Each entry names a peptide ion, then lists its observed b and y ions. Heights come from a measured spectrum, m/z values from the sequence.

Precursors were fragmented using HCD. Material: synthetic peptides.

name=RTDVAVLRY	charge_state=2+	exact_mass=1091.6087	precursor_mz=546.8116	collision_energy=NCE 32
           m/z (Th)  relative abundance               label
===========================================================
            182.081                  14                  y1
            258.156                   7                  b2
            321.682                   2                b6^2
            338.182                   5                  y2
            373.183                 100                  b3
            451.266                   5                  y3
            456.275                  93                b8^2
            472.251                  12                  b4
            543.289                  36                  b5
            550.335                   7                  y4
            621.372                  14                  y5
            642.357                  60                  b6
            720.440                  69                  y6
            755.441                  29                  b7
            835.467                  17                  y7
            936.515                  24                  y8
//

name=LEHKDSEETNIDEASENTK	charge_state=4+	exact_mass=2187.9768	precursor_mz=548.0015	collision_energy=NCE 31
           m/z (Th)  relative abundance               label
===========================================================
            147.113                  20                  y1
            243.134                   7                  b2
            248.160                   7                  y2
            289.643                  10                y5^2
            325.161                   3                y6^2
            362.203                  17                  y3
            380.193                   7                  b3
            420.198                   3                b7^2
            471.216                   7               b12^3
            484.720                  13                b8^2
            491.246                  20                  y4
            535.243                  23                b9^2
            578.278                 100                  y5
            592.265                  93               b10^2
            648.807                  20               b11^2
            649.315                  70                  y6
            706.320                  43               b12^2
            770.842                  17               b13^2
            778.358                  33                  y7
            839.389                   7                  b7
            893.385                  17                  y8
            968.432                  10                  b8
           1183.523                   3                 b10
//

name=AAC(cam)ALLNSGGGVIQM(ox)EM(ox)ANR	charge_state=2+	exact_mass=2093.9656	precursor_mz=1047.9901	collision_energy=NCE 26
           m/z (Th)  relative abundance               label
===========================================================
            175.119                  18                  y1
            289.162                  20                  y2
            303.112                  20                  b3
            360.199                  20                  y3
            374.149                  50                  b4
            487.233                 100                  b5
            507.234                  20                  y4
            600.317                  88                  b6
            636.277                  20                  y5
            714.360                  27                  b7
            783.312                  38                  y6
            801.392                  40                  b8
            804.877                  15               y15^2
            858.414                  10                  b9
            861.419                  12               y16^2
            896.938                  10               y17^2
            911.371                  98                  y7
            915.435                  10                 b10
            972.457                  15                 b11
            976.953                  25               y18^2
           1024.455                  80                  y8
           1071.525                  32                 b12
           1123.523                  15                  y9
           1180.545                  27                 y10
           1184.609                  27                 b13
           1237.566                  35                 y11
           1294.588                  75                 y12
           1312.668                   8                 b14
           1381.620                  60                 y13
           1495.663                  77                 y14
           1608.747                  30                 y15
//